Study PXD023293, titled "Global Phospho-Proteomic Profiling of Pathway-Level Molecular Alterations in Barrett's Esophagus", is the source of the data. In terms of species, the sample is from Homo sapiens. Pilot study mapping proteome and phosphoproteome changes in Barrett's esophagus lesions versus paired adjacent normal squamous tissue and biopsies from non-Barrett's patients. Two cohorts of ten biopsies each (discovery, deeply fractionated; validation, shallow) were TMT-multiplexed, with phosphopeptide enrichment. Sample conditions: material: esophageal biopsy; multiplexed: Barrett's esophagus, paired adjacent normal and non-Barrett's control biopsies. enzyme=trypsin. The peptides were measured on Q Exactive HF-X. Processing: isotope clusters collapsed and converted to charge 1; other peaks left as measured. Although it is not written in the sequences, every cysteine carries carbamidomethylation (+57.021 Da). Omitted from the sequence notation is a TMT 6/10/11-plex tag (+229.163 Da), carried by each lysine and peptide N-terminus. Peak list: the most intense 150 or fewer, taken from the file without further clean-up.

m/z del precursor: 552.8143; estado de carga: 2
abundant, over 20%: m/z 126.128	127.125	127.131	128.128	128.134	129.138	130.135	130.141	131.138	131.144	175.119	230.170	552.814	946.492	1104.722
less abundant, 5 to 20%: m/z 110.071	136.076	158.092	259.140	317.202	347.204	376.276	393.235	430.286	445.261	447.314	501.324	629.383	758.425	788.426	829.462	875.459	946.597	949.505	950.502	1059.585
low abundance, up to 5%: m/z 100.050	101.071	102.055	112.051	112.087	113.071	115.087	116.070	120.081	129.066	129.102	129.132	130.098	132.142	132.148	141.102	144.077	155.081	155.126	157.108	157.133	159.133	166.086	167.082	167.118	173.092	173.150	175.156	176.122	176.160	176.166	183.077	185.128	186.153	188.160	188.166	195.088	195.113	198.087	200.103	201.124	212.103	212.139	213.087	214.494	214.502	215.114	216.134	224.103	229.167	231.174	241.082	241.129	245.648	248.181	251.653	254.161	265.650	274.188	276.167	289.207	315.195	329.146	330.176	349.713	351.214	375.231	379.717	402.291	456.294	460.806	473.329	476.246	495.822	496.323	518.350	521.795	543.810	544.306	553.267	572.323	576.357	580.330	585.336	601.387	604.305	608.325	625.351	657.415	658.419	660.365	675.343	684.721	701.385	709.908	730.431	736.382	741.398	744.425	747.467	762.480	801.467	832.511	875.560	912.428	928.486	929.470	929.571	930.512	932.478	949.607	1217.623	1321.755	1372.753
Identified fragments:
175.12  y1
276.17  y2
347.20  y3
476.25  y4
604.31  y5
675.34  y6
788.43  y7
317.20  b1
430.29  b2
501.32  b3
629.38  b4
758.43  b5
829.46  b6
930.51  b7
157.11  y1-18
158.09  y1-17
259.14  y2-17
330.18  y3-17
741.40  b5-17
289.21  a1
402.29  a2
473.33  a3
601.39  a4
730.43  a5
801.47  a6
543.81  parent-18^2+
552.81  parent^2+
329.15  internal AQE
101.07  immonium Q
102.06  immonium E
112.09  immonium R-17
230.17  cleaved tag
126.13  tag reporter
127.13  tag reporter
127.13  tag reporter
128.13  tag reporter
128.13  tag reporter
129.13  tag reporter
129.14  tag reporter
130.14  tag reporter
130.14  tag reporter
131.14  tag reporter
131.14  tag reporter
132.14  tag reporter isotope
132.15  tag reporter isotope
176.12  y1 isotope
231.17  cleaved tag isotope
Proposed peptide: SLAQEATR
Confidence in the match: 99%
Molecular formula: C43[13C]4H82N13[15N]O16
Calculated monoisotopic mass: 1103.6138 Da
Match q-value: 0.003
Protein match: Laminin subunit gamma-2 (LAMC2, Q13753)
Residues: 756-763
Order not shown by the fragments: none